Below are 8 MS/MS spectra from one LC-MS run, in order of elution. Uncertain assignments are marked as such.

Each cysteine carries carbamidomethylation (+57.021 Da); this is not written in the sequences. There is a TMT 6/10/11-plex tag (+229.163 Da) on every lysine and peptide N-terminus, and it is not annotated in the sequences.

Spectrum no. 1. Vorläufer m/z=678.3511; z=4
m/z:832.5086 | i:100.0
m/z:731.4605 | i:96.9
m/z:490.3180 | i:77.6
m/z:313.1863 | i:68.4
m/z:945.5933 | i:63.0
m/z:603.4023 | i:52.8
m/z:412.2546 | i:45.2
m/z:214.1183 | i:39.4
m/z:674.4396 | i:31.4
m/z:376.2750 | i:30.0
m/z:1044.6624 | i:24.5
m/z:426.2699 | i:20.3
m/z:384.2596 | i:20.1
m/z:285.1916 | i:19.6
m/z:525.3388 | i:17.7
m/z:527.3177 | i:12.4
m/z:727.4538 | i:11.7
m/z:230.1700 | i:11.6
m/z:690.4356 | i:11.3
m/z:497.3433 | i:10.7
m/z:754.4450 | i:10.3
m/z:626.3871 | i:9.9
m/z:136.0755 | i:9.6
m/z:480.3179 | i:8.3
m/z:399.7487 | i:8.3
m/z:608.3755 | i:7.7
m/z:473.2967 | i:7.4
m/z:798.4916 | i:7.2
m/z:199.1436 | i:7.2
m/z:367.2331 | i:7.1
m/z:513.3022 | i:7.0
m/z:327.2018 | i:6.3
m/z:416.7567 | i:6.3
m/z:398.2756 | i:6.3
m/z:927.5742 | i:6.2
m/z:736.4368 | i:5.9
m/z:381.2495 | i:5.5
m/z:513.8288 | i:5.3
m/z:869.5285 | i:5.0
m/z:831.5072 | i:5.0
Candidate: LVGVEAAGTGEPDCYNSASINK - 0.90
Modified residues: only the fixed ones
Theoretical neutral mass: 2709.3685 Da
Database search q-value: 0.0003
Interpreted peaks: y2 = 490.3180, y3 = 603.4023, y1 = 376.2750, b5 = 727.4538, whole tag = 230.1700, y4 = 690.4356, immonium Y = 136.0755, y2-NH3 = 473.2967, b6 = 798.4916, b7 = 869.5285

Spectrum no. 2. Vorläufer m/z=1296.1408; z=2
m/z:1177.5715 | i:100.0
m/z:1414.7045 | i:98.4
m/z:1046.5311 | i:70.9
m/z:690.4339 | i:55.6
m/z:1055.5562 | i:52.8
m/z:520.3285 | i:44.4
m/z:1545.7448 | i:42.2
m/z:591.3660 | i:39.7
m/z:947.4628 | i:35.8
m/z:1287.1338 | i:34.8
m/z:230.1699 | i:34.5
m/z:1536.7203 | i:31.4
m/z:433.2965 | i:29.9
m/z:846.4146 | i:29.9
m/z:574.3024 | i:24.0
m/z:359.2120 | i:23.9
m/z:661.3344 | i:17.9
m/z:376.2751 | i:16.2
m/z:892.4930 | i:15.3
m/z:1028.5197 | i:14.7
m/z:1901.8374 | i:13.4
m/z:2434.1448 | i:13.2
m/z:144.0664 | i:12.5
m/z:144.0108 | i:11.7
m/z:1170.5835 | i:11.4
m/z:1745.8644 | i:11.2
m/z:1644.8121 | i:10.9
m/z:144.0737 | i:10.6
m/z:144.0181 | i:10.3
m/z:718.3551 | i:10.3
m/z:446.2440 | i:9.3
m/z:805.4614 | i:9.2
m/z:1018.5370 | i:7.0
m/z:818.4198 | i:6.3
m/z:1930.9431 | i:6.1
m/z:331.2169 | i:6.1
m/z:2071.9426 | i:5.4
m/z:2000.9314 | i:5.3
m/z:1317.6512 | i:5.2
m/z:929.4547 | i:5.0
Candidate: ESQSGQTVMPFDYSDVASGK - 0.99
Modified residues: only the fixed ones
Theoretical neutral mass: 2590.2627 Da
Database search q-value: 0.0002
Interpreted peaks: b9 = 1177.5715, y11 = 1414.7045, b8 = 1046.5311, y5 = 690.4339, y8 = 1055.5562, y3 = 520.3285, y12 = 1545.7448, y4 = 591.3660, b7 = 947.4628, p-H2O++ = 1287.1338, whole tag = 230.1699, b12 = 1536.7203, y2 = 433.2965, b6 = 846.4146, b3 = 574.3024, b1 = 359.2120, b4 = 661.3344, y1 = 376.2751, y7 = 892.4930, b8-H2O = 1028.5197, b15 = 1901.8374, y9 = 1170.5835, y14 = 1745.8644, y13 = 1644.8121, b5 = 718.3551, b2 = 446.2440, y6 = 805.4614, a8 = 1018.5370, a6 = 818.4198, y16 = 1930.9431, a1 = 331.2169, b17 = 2071.9426, y10 = 1317.6512, b7-H2O = 929.4547

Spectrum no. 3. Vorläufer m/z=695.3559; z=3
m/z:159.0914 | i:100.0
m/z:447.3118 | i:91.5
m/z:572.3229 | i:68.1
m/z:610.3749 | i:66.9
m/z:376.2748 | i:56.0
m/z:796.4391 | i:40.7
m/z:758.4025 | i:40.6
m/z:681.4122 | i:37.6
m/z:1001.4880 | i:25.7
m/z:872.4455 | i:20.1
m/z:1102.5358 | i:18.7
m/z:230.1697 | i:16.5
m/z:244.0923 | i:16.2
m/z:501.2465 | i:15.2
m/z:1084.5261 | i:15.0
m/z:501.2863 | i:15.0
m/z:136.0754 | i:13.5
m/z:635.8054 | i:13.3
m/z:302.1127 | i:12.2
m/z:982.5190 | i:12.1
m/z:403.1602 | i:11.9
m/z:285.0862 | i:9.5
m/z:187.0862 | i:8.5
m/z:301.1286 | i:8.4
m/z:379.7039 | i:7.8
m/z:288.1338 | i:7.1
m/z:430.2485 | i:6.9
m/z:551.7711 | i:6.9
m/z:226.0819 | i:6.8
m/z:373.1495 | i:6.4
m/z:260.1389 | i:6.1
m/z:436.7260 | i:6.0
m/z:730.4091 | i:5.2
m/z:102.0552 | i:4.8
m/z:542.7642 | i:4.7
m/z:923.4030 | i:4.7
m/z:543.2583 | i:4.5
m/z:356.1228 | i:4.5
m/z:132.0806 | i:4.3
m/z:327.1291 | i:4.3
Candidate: AEAAWNETWDAYAK - 0.99
Modified residues: only the fixed ones
Theoretical neutral mass: 2083.0417 Da
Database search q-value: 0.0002
Interpreted peaks: immonium W = 159.0914, y2 = 447.3118, b4 = 572.3229, y3 = 610.3749, y1 = 376.2748, y5 = 796.4391, b5 = 758.4025, y4 = 681.4122, b7 = 1001.4880, b6 = 872.4455, b8 = 1102.5358, whole tag = 230.1697, int NE = 244.0923, b8-H2O = 1084.5261, b3 = 501.2863, immonium Y = 136.0754, int WD = 302.1127, y6 = 982.5190, int TWD = 403.1602, int WN = 301.1286, int TW = 288.1338, b2 = 430.2485, int NE-H2O = 226.0819, int WDA = 373.1495, int TW-CO = 260.1389, a5 = 730.4091, immonium E = 102.0552

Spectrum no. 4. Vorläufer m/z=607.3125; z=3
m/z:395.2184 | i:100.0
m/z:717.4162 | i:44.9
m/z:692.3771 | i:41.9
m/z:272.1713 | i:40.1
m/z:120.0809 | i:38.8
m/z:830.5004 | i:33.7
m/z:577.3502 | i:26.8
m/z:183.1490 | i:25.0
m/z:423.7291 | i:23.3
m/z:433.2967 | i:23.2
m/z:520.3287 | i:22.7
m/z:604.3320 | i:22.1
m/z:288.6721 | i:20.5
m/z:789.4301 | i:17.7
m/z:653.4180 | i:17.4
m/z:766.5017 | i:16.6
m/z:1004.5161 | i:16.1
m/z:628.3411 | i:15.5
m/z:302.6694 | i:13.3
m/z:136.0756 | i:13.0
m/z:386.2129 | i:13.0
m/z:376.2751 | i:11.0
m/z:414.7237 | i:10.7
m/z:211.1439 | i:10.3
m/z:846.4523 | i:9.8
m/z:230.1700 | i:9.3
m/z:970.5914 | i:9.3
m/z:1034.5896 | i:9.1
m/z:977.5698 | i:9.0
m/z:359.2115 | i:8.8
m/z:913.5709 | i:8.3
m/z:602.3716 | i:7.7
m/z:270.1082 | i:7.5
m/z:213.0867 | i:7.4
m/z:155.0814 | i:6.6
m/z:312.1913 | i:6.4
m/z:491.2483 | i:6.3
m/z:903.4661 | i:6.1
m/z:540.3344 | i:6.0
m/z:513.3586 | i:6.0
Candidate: GILNGADYDVWDPR - 0.60
Interpreted peaks: y2 = 272.1713, immonium Y = 136.0756, whole tag = 230.1700, b3 = 513.3586

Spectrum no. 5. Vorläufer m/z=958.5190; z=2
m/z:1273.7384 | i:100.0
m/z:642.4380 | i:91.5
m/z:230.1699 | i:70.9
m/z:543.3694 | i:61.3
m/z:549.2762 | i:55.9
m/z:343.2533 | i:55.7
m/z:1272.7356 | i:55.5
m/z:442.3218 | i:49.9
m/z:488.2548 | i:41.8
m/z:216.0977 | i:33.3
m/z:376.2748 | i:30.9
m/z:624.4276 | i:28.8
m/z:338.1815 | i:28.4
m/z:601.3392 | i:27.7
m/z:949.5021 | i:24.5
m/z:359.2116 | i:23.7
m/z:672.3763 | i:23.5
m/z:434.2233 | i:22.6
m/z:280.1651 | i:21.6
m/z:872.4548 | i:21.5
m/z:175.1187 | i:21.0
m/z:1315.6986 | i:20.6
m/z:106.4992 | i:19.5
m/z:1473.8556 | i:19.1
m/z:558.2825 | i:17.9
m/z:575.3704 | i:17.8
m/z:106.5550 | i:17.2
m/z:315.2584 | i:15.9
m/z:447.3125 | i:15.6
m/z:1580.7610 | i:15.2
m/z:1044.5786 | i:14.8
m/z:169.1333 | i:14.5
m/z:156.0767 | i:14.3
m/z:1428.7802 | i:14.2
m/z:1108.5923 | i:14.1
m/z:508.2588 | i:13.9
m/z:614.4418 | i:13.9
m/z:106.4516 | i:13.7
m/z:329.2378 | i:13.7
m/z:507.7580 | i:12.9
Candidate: EEIAAEIQTLTAAGNR - 0.90
Modified residues: only the fixed ones
Theoretical neutral mass: 1915.0214 Da
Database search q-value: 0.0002
Interpreted peaks: whole tag = 230.1699, b2 = 488.2548, b3 = 601.3392, b1 = 359.2116, b4 = 672.3763, b6 = 872.4548, y1 = 175.1187, y13 = 1315.6986, y10 = 1044.5786, b11 = 1428.7802
Probable second peptide in the scan: LVTVPVGTTLEQAK/2 at m/z 957.59, with y1 = 376.2748, b2 = 442.3218, y2 = 447.3125, b3 = 543.3694, y3 = 575.3704, b4 = 642.4380, y10 = 1272.7356

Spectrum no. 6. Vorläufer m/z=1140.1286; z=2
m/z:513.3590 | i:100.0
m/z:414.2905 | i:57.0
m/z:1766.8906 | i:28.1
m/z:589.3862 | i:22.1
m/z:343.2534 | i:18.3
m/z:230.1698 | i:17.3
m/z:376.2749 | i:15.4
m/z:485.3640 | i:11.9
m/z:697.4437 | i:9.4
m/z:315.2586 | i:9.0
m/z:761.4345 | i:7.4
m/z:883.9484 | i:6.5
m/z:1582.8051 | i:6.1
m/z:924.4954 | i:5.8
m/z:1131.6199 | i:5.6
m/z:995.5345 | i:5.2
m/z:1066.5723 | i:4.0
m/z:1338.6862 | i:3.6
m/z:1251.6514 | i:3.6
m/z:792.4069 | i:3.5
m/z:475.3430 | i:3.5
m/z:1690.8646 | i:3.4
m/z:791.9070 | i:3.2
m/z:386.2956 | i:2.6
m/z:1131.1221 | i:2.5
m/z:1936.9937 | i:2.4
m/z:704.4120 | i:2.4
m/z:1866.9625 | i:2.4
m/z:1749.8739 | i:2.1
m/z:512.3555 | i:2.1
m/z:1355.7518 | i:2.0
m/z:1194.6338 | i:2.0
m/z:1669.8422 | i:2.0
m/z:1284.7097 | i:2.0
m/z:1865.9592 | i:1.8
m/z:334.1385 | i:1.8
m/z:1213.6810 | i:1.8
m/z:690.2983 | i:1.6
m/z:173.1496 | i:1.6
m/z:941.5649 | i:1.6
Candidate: IAVPSPFSGGAAAYGDNVK - 0.99
Modified residues: only the fixed ones
Theoretical neutral mass: 2278.2363 Da
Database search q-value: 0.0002
Interpreted peaks: b3 = 513.3590, b2 = 414.2905, y16 = 1766.8906, y3 = 589.3862, b1 = 343.2534, whole tag = 230.1698, y1 = 376.2749, a3 = 485.3640, b5 = 697.4437, a1 = 315.2586, y5 = 761.4345, y16++ = 883.9484, y14 = 1582.8051, y6 = 924.4954, p-NH3++ = 1131.6199, y7 = 995.5345, y8 = 1066.5723, y12 = 1338.6862, y11 = 1251.6514, y14++ iso1 = 792.4069, y2 = 475.3430, b16 = 1690.8646, y14++ = 791.9070, a2 = 386.2956, p-H2O++ = 1131.1221, y18 = 1936.9937, y4 = 704.4120, y17 iso1 = 1866.9625, y16-NH3 = 1749.8739, b13 = 1355.7518, y10 = 1194.6338, y15 = 1669.8422, b12 = 1284.7097, y17 = 1865.9592, b11 = 1213.6810, b7 = 941.5649

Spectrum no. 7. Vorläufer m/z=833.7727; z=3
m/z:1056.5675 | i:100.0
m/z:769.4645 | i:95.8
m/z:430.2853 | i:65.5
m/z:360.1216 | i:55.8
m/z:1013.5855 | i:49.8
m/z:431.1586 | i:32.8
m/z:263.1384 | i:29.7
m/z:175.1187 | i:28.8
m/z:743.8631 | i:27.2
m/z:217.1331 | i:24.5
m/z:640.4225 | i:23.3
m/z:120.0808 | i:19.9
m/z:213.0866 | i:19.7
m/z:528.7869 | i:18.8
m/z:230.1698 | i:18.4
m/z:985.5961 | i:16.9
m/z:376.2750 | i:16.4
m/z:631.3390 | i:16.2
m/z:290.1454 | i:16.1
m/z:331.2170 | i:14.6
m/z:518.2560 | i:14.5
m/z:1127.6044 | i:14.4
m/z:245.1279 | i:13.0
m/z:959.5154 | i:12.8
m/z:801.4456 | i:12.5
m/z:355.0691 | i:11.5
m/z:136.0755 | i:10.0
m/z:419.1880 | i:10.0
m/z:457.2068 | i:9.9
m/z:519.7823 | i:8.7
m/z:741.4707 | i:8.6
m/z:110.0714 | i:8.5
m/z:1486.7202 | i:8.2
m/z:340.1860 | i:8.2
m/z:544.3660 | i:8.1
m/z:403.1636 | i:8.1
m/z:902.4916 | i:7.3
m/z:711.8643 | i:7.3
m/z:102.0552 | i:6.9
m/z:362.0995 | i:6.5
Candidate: TVPIEPFPDM[+15.9949]APGTGIIVEDR - 0.99
Modified residues: oxidation on M10
Theoretical neutral mass: 2498.2930 Da
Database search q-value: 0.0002
Interpreted peaks: y10 = 1056.5675, b5 = 769.4645, b2 = 430.2853, int PDM[+15.9949] = 360.1216, b7 = 1013.5855, int PDM[+15.9949]A = 431.1586, y1 = 175.1187, y14++ = 743.8631, int PF-CO = 217.1331, b4 = 640.4225, immonium F = 120.0808, int PD = 213.0866, y10++ = 528.7869, whole tag = 230.1698, a7 = 985.5961, y5 = 631.3390, y2 = 290.1454, b1 = 331.2170, y4 = 518.2560, y11 = 1127.6044, int PF = 245.1279, y9 = 959.5154, y7 = 801.4456, y3 = 419.1880, int PFPD = 457.2068, y10-H2O++ = 519.7823, a5 = 741.4707, y14 = 1486.7202, int PIE = 340.1860, y8 = 902.4916, y14-CH4SO++ = 711.8643, immonium E = 102.0552

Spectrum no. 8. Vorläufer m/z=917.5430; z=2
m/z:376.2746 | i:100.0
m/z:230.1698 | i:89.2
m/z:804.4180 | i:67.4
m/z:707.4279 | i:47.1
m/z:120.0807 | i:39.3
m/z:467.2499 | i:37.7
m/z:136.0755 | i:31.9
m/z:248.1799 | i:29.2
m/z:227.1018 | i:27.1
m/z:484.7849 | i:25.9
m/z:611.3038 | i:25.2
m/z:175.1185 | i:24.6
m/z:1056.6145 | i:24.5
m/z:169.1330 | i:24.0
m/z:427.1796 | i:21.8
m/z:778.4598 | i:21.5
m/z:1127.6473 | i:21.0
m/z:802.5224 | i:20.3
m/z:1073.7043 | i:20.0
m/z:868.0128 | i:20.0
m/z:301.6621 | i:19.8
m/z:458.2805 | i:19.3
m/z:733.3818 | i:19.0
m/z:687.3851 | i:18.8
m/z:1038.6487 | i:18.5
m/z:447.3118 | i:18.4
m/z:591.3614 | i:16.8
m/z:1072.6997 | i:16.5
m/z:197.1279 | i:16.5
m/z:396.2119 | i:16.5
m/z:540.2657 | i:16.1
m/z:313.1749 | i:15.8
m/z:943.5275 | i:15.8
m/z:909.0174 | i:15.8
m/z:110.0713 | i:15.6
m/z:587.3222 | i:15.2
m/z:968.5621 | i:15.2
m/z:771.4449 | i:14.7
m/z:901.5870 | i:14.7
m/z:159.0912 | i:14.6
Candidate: LDELATALAPYAK - 0.99
Modified residues: only the fixed ones
Theoretical neutral mass: 1833.0653 Da
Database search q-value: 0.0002
Interpreted peaks: y1 = 376.2746, whole tag = 230.1698, y4 = 707.4279, immonium Y = 136.0755, b8 = 1056.6145, y5 = 778.4598, b9 = 1127.6473, b2 = 458.2805, y2 = 447.3118, b7 = 943.5275, p-NH3++ = 909.0174, b3 = 587.3222, b5 = 771.4449

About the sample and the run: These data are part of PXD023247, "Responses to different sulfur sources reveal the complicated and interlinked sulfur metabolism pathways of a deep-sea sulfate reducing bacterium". Sample source (organism): Oceanidesulfovibrio marinus. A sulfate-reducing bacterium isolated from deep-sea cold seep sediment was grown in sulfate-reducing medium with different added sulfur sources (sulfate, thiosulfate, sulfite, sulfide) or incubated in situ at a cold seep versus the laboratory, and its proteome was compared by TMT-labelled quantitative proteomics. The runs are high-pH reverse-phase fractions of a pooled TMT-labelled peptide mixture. Sample details: run type: fraction series; strain: CS1; material: cells. Cleavage enzyme: trypsin. MS/MS on Q Exactive Plus, fragmentation by HCD.